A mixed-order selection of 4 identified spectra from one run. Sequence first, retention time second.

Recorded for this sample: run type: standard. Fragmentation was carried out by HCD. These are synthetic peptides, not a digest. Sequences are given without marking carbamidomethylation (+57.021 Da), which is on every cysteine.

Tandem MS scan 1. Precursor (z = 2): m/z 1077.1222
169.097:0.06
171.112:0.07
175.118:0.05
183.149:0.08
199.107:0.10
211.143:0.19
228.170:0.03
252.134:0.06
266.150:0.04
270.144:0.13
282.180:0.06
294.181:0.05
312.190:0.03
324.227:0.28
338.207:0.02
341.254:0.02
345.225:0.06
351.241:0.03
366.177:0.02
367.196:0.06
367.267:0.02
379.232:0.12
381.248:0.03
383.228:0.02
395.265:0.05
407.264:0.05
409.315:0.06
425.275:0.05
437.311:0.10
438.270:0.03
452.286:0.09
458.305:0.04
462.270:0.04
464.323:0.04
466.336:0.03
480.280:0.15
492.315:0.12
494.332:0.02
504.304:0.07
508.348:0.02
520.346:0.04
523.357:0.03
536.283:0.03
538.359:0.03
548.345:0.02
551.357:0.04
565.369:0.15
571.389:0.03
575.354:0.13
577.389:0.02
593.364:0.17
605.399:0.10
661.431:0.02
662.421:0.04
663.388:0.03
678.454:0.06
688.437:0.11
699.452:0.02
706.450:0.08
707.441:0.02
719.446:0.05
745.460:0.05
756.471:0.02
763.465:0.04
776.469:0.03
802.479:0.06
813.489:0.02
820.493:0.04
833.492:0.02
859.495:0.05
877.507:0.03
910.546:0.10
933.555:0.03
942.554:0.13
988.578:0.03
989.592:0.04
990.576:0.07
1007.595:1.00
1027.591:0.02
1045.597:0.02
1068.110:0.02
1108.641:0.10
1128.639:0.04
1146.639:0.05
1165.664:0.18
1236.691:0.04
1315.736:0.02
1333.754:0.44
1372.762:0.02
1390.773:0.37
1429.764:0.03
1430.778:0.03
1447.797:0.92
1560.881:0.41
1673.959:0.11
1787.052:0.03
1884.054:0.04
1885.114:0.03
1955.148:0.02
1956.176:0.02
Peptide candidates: {"TPAPLLLGGPAGTPPGGGALLGLR": "99%"}
Peak identities:
y11 1007.595
y17 1447.797
y15 1333.754
y18 1560.881
y16 1390.773
internal PLL 324.227
internal PL 211.143
y13 1165.664
b6 593.364
b5 480.280
a6 565.369
b6-H2O 575.354
b3 270.144
y21++ 942.554
internal PAPLL 492.315
internal PAPL 379.232
y19 1673.959
b7-H2O 688.437
internal PLLL 437.311
b2 199.107
y12 1108.641
y10 910.546
internal PAPLLL 605.399
a5 452.286
internal PL-CO 183.149
b7 706.450
y11-NH3 990.576
a2 171.112
y3 345.225
b3-H2O 252.134
b4 367.196
a7 678.454
b9-H2O 802.479
internal APL 282.180
internal PA 169.097
b8-H2O 745.460
y1 175.118
internal APLL 395.265
b13 1146.639
b9 820.493
y14 1236.691
b8 763.465
b13-H2O 1128.639
internal PAP 266.150
internal PLLLGG 551.357
b5-H2O 462.270
y4 458.305
y17-NH3 1430.778
y21-H2O++ 933.555
y20 1787.052
y5 571.389
b11 988.578
y9 813.489
precursor-H2O++ 1068.110
internal PLLLG 494.332
y7 699.452
y8 756.471
y22 1955.148
y16-H2O 1372.762
b12-H2O 1027.591
y15-H2O 1315.736
internal PPGGG 366.177
b12 1045.597
Recorded at 57.3 min

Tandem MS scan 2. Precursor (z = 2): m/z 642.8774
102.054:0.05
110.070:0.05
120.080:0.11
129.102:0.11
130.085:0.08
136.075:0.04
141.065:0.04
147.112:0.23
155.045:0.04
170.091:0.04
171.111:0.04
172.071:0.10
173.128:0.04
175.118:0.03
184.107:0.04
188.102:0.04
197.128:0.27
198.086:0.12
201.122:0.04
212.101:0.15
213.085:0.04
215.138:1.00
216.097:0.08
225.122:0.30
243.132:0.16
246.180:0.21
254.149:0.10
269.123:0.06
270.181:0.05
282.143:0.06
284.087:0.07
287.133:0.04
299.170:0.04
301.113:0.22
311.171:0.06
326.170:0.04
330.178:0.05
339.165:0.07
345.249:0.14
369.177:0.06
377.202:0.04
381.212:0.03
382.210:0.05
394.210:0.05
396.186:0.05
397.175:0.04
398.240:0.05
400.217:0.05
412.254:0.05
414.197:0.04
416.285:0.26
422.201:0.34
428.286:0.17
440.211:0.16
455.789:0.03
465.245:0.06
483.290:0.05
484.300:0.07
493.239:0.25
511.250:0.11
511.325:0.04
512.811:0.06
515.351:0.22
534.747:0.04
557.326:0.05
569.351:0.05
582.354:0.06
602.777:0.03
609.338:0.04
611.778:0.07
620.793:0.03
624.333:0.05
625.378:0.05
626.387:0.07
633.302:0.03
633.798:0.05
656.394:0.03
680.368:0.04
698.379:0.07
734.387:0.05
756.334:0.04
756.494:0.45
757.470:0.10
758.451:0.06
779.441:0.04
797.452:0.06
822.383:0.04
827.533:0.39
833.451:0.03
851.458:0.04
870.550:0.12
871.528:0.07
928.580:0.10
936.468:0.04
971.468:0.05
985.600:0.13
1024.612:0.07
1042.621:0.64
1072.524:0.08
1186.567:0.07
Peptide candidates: {"ELGGTALQVAVVK": "99%"}
Peak identities:
a2 215.138
y11 1042.621
y7 756.494
y8 827.533
b2-H2O 225.122
y4 416.285
y1 147.112
y5 515.351
y2 246.180
b2 243.132
b5-H2O 440.211
y3 345.249
y10 985.600
internal GGT-H2O 198.086
b6-H2O 511.250
y1-H2O 129.102
y9 928.580
internal GGT 216.097
y1-NH3 130.085
b4-H2O 339.165
y11-H2O 1024.612
y10-H2O++ 484.300
y6-NH3 626.387
y11-H2O++ 512.811
b3-H2O 282.143
a1 102.054
internal ALQV 412.254
y12-H2O++ 569.351
internal QVAV 398.240
b7-H2O 624.333
internal VAV 270.181
internal QVA 299.170
internal GGTA 287.133
b9-H2O 851.458
internal LG 171.111
y9-H2O++ 455.789
Recorded at 40.6 min

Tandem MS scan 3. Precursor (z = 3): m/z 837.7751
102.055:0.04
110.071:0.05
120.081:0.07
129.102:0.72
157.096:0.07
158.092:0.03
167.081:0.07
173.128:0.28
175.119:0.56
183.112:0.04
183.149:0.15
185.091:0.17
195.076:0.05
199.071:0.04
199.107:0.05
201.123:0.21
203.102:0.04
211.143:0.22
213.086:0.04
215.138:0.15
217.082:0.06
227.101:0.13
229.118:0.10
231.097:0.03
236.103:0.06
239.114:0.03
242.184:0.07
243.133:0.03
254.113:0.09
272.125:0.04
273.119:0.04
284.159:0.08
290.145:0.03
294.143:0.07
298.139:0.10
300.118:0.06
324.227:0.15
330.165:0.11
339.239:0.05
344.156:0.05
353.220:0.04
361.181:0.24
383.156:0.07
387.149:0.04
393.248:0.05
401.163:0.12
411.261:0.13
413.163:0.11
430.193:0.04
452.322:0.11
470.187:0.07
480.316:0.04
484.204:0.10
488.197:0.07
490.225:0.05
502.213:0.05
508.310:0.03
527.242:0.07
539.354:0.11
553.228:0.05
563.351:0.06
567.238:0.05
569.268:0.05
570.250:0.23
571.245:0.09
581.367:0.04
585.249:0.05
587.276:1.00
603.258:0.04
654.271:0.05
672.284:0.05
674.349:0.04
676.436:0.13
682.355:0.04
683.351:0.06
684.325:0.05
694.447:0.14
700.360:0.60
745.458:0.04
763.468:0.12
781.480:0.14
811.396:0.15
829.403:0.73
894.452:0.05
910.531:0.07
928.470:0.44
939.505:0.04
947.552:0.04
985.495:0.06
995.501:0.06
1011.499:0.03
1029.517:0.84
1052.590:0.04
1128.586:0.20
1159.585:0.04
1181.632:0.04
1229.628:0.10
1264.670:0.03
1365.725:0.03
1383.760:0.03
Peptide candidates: {"ELKPLLSPSSETTVTVELPEADR": "99%"}
Peak identities:
y5 587.276
y9 1029.517
y7 829.403
y6 700.360
y1 175.119
y8 928.470
internal LS-CO 173.128
y3 361.181
y5-NH3 570.250
internal PL 211.143
internal LS 201.123
y10 1128.586
internal SP 185.091
a2 215.138
y7-H2O 811.396
internal PLL 324.227
internal PL-CO 183.149
b7 781.480
b6 694.447
b6-H2O 676.436
internal PE 227.101
internal PLLS 411.261
b7-H2O 763.468
internal PSSE 401.163
internal TVE 330.165
internal LKPL 452.322
internal PEAD 413.163
internal PEA 298.139
y11 1229.628
internal VE 229.118
internal SPS-H2O 254.113
y5++ 294.143
internal LK 242.184
internal SP-CO 157.096
internal SP-H2O 167.081
b5-H2O 563.351
internal SE 217.082
y4 490.225
internal PE-CO 199.107
internal PSSET 502.213
internal LKP 339.239
y3-NH3 344.156
y5-H2O 569.268
b3-H2O 353.220
a1 102.055
internal SPS 272.125
internal LS-H2O 183.112
internal ET-H2O 213.086
y6-H2O 682.355
internal TT 203.102
b5 581.367
b10 1052.590
internal PSSETT 603.258
b9-H2O 947.552
y2-NH3 273.119
b11 1181.632
internal SE-H2O 199.071
b2 243.133
internal ET 231.097
internal PLLSP 508.310
y1-NH3 158.092
y2 290.145
b12-H2O 1264.670
b13-H2O 1365.725
y9-H2O 1011.499
Recorded at 46.9 min

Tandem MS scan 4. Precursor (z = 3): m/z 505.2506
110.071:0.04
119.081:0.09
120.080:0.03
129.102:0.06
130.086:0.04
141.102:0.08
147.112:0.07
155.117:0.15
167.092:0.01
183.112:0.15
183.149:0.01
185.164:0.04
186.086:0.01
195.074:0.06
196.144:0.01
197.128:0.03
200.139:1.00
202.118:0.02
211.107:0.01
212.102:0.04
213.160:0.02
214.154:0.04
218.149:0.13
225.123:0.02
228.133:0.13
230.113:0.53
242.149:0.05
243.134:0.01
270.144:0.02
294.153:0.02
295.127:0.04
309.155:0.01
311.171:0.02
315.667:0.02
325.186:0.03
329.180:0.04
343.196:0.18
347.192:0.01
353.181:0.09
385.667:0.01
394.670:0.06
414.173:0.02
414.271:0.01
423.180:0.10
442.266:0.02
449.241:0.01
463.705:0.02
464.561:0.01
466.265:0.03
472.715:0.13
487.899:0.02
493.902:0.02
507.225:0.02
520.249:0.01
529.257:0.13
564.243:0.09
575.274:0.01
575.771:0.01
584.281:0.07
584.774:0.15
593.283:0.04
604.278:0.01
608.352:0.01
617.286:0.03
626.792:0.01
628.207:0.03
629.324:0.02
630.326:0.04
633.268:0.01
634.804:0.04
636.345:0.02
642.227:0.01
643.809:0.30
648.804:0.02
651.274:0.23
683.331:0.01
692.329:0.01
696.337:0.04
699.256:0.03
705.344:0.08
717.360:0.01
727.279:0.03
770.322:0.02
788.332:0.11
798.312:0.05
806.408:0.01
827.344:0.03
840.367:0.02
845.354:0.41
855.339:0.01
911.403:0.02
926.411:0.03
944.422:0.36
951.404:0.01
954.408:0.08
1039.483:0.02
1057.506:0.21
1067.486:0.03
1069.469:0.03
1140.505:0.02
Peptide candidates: {"NITQIVGHSGCEAK": "99%"}
Peak identities:
a2 200.139
internal TQ 230.113
y8 845.354
y9 944.422
y12++ 643.809
y6 651.274
y10 1057.506
internal ITQ 343.196
y11-NH3++ 584.774
y9++ 472.715
y2 218.149
b2 228.133
y10++ 529.257
y7 788.332
y8++ 423.180
y5 564.243
b11++ 584.281
y1 147.112
y1-H2O 129.102
y7++ 394.670
internal QI 242.149
y11++ 593.283
imm(H) 110.071
internal QI-CO 214.154
internal IV-CO 185.164
y12-H2O++ 634.804
y1-NH3 130.086
b3 329.180
internal TQ-H2O 212.102
internal ITQ-H2O 325.186
y9-H2O 926.411
y8-H2O 827.344
internal TQ-CO 202.118
internal IV 213.160
y8-H2O++ 414.173
internal TQIV 442.266
y9-H2O++ 463.705
b12++ 648.804
b3-H2O 311.171
y7-H2O 770.322
y4 507.225
internal VGH 294.153
b11-NH3++ 575.771
y3 347.192
y10-H2O++ 520.249
b2-NH3 211.107
y6-H2O 633.268
y7-H2O++ 385.667
b11-H2O++ 575.274
Recorded at 27.0 min